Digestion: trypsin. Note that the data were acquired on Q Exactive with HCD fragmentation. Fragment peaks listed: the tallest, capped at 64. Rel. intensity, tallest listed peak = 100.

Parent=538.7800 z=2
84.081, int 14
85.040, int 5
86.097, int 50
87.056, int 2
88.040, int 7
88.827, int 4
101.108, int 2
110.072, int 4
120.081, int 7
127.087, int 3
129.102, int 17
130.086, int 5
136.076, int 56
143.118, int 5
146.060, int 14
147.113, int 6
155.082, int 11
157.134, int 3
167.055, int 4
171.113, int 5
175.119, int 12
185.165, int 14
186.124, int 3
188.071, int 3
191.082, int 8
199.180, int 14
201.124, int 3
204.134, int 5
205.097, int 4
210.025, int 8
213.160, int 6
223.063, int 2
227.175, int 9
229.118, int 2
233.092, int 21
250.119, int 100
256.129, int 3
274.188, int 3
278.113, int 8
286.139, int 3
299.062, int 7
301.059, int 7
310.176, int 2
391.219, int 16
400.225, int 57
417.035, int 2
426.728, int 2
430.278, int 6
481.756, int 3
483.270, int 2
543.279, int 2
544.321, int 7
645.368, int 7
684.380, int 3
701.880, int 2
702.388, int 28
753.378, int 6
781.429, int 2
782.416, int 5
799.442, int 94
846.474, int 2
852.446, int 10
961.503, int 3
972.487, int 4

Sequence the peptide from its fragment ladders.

With a charge of 2+, the precursor at m/z 538.7800 amounts to 1075.545 Da as a neutral molecule.

y ladder as read from the C-terminus, with water plus a proton (19.018) as the base:
y1 175.119: +156.101 = R
y2 274.188: +99.069 = V
y 430.278: +156.090 = a gap consistent with R, or G + V
y 544.321: +114.043 = N
y 645.368: +101.047 = T
y 702.388: +57.020 = G
y 799.442: +97.054 = P
Difference between MH+ and the last y ion: 277.11 = a gap consistent with N + Y

The steps fix [277.11]PGTN[156.090]VR, where a mass stands for residues that they leave open.

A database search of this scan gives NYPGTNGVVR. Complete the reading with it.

- NY: calculated 277.106, observed 277.11
- GV: calculated 156.090, observed 156.090
Peptide mass: 1075.541 Da (calculated).

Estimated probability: 99%
Assigned peaks: 87.056 [a1] | 127.087 [PG-CO internal] | 136.076 [Y immonium] | 155.082 [PG internal] | 175.119 [y1] | 250.119 [a2] | 256.129 [PGT internal] | 274.188 [y2] | 278.113 [b2] | 391.219 [y8-H2O++] | 400.225 [y8++] | 430.278 [y4] | 481.756 [y9++] | 544.321 [y5] | 645.368 [y6] | 684.380 [y7-H2O] | 702.388 [y7] | 781.429 [y8-H2O] | 782.416 [y8-NH3] | 799.442 [y8]